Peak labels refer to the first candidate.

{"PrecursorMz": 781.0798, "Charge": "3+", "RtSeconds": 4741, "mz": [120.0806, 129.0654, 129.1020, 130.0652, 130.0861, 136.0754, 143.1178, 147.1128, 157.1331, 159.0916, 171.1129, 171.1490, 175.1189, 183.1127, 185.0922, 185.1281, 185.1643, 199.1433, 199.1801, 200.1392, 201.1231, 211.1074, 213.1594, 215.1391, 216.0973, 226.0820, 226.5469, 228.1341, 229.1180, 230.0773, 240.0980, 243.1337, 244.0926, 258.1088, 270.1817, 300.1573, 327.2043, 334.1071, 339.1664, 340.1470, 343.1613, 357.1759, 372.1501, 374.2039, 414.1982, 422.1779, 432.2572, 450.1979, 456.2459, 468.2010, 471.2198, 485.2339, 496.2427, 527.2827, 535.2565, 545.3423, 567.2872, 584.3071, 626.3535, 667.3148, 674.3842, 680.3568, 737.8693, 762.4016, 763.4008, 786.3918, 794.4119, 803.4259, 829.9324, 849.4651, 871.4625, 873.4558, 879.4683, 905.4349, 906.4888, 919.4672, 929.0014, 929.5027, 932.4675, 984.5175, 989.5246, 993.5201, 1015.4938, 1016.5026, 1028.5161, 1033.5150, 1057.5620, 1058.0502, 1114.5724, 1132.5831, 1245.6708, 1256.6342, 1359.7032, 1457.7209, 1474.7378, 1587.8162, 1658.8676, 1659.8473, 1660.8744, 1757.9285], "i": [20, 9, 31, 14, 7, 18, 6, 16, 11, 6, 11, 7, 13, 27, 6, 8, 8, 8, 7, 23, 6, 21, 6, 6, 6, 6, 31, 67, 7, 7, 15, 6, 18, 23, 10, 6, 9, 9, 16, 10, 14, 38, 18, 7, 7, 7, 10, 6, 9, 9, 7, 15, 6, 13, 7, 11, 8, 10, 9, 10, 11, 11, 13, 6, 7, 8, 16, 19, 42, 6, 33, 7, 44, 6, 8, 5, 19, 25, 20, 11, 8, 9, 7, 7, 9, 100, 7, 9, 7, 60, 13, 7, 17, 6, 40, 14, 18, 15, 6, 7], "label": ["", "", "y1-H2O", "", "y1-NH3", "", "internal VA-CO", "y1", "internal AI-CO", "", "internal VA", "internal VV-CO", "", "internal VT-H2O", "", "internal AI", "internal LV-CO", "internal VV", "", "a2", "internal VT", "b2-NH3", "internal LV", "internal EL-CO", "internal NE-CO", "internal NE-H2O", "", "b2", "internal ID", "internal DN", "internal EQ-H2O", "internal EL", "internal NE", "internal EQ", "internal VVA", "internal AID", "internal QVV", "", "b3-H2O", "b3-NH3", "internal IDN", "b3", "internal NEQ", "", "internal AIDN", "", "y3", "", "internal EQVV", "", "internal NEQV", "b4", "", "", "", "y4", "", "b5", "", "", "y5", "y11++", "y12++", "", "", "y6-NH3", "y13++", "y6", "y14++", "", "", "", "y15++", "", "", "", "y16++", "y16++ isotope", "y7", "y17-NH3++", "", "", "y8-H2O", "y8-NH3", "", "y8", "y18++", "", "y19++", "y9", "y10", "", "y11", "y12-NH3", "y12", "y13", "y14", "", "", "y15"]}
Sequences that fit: {"LNEQVVAIDNLVTEEELREK": "very strong"}
Monoisotopic mass: 2340.2173 Da
Precursor error: +0.1 ppm
Protein match: K+ transport system, NAD-binding component (Ferpe_0050, H9U9L9)
Position in protein: 143-162
Organism: Fervidobacterium pennivorans
Measured neutral mass: 2340.218 Da

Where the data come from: Sample: Fervidobacterium pennivorans DSM 9078. Recorded for this sample: strain: DSM 9078; genome: CP003260. Protein cleavage by trypsin. The measurements were made on Orbitrap Exploris 480.